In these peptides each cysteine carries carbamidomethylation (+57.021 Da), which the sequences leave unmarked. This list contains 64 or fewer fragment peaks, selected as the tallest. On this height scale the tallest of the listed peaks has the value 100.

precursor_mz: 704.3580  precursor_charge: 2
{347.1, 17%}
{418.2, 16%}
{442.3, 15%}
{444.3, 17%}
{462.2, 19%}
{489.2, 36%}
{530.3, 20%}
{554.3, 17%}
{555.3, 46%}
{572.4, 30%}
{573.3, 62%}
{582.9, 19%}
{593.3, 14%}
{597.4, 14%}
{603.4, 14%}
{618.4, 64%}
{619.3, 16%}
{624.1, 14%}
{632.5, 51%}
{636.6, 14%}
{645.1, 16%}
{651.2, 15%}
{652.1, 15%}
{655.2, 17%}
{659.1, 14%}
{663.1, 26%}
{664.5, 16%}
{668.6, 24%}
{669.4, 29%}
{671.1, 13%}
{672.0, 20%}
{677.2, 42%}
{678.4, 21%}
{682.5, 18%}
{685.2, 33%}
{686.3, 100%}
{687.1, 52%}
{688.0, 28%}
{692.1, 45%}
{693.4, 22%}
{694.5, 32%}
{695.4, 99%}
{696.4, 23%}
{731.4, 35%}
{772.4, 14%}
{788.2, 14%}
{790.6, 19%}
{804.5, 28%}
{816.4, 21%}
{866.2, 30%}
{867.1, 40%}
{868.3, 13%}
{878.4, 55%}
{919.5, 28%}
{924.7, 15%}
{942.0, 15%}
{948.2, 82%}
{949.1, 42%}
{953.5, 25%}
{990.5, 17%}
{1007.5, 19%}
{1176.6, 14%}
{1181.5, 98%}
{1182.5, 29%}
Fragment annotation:
mz,ion
347.1,y3
418.2,y4
489.2,y5
618.4,y6
731.4,y7
878.4,y8
1007.5,y9
1181.5,y11
530.3,b5
677.2,b6
919.5,b8
990.5,b9
1176.6,b11
772.4,b7-H2O
695.4,parent-H2O++
619.3,y6 iso1
678.4,b6 iso1
1182.5,y11 iso1
Possible identities:
- LISSEFIEAADGR (confident, 99%)
Molecular formula: C61H98N16O22; Precursor mass error: -1.9 ppm; Bond coverage: 9 of 12; Order taken from the database: G12-R13

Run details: Cleavage enzyme: trypsin. MS/MS fragmentation: CID. Fragment m/z values are accurate only to about 0.5.